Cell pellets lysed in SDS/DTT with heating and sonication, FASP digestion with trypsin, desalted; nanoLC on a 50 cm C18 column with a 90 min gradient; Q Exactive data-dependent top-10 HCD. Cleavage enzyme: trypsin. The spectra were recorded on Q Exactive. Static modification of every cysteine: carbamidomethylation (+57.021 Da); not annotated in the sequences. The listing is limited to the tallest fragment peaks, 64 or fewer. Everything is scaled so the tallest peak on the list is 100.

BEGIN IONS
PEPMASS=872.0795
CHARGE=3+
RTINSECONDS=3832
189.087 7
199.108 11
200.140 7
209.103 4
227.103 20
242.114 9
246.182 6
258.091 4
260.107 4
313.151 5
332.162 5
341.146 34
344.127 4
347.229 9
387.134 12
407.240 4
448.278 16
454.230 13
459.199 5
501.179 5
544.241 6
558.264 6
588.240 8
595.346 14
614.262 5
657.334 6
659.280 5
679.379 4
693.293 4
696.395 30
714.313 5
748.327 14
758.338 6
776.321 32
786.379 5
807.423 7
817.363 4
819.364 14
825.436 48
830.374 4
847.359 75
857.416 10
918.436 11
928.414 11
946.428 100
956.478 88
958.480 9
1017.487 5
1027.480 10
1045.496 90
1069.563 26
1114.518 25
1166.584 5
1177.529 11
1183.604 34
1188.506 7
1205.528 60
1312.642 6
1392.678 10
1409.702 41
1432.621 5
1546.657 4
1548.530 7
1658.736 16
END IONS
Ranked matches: {"STAESYHAVVCPENLMETFTTVK": "99%"}
Modified residues: only the fixed ones | Formula: C113H176N28O39S2 | Calculated mass: 2613.2091 Da | Error: +2.9 ppm | Matched intensity: 86% | Protein: PTS sugar transporter subunit IIB (FUT82_11200, A0A0B7GUK2) | Position in protein: 45-67 | Precursor neutral mass: 2613.217 Da | Residues the ladder does not order: S1-T2, A3-H7, V22-K23
Annotation: 189.087 b2; 199.108 internal PE-CO; 209.103 internal HA; 227.103 internal PE; 242.114 b3-H2O; 246.182 y2; 258.091 internal CP; 260.107 internal VC; 341.146 internal PEN; 347.229 y3; 387.134 internal CPE; 407.240 internal HAVV; 448.278 y4; 454.230 internal PENL; 459.199 internal SYHA; 501.179 internal CPEN; 595.346 y5; 696.395 y6; 714.313 internal PENLME; 748.327 a7; 776.321 b7; 807.423 y7-H2O; 819.364 a8; 825.436 y7; 847.359 b8; 918.436 a9; 928.414 b9-H2O; 946.428 b9; 956.478 y8; 1027.480 b10-H2O; 1045.496 b10; 1069.563 y9; 1166.584 y10-NH3; 1177.529 a11; 1183.604 y10; 1205.528 b11; 1312.642 y11; 1392.678 y12-NH3; 1409.702 y12; 1658.736 b15